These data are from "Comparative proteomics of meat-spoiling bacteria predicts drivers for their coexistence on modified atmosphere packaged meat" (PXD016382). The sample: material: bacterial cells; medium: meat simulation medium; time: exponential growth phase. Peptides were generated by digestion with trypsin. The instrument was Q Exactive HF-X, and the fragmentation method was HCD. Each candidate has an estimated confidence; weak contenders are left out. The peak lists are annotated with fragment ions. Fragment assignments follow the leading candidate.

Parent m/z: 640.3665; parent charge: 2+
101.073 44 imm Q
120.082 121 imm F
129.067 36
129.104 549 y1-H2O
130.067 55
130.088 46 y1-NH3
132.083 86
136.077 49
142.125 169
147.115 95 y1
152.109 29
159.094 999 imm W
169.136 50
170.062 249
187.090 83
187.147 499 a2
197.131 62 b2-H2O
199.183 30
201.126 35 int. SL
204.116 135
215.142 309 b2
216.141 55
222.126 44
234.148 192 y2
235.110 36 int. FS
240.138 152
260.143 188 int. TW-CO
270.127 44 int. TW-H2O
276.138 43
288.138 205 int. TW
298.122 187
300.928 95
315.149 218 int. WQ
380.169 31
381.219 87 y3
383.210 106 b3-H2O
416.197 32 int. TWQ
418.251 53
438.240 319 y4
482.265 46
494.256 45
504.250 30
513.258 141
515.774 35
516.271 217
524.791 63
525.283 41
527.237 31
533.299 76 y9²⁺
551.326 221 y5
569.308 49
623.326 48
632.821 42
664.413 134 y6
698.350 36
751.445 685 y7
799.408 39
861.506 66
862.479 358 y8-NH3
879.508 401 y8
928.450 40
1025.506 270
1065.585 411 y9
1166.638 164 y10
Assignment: ITWQSLLGFSK
Confidence: 0.99
Chemical formula: C61H94N14O16 | Matched intensity: 70% | Measured neutral mass: 1278.718 Da | Residues the ladder does not order: none